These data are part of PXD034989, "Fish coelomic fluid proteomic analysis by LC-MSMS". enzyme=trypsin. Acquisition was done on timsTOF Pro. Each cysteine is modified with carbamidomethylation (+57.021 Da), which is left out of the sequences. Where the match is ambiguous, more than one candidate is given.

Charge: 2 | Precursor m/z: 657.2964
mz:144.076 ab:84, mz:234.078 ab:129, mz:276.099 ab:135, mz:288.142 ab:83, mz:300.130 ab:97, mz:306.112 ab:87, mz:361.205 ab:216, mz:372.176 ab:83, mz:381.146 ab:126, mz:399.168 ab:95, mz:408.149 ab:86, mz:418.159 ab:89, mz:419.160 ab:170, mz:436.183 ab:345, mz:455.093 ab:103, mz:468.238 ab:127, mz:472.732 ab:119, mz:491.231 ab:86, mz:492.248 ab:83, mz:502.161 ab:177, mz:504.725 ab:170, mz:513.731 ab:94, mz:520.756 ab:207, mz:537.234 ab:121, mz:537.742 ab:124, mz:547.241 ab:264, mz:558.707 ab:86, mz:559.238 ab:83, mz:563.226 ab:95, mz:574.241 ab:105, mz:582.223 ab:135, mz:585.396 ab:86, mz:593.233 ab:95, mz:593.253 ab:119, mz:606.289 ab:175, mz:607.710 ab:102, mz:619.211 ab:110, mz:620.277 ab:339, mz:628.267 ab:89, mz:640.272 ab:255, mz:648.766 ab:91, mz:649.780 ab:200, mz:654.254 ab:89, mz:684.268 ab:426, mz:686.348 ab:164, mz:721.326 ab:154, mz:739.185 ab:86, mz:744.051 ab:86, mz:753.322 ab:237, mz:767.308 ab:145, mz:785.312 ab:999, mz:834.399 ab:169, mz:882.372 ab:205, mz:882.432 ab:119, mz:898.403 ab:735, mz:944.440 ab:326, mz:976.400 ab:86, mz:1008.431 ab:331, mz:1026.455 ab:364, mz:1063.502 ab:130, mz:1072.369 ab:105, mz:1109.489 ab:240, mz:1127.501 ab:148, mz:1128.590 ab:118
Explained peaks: y3 +CEK (436.18), y4 +T (537.23), y5 +M[Oxidation] (684.27), y6 +T (785.31), y7 +L (898.40), y8 +Q (1026.46), y8++ (513.73), y9 +T (1127.50), y3-NH3 (419.16), y6-H2O (767.31), y7-CH4SO (834.40), y8-H2O++ (504.73), y9-CH4SO (1063.50), y9-H2O (1109.49), b3-NH3 (399.17)
Ranked matches:
1) WTQLTM[Oxidation]TCEK	99%
Modified residues: oxidation on M6
Precursor error: -0.7 ppm
Intensity explained: 39%
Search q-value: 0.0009
Measured neutral mass: 1312.578 Da
Residues whose order the peaks leave open: C8-K10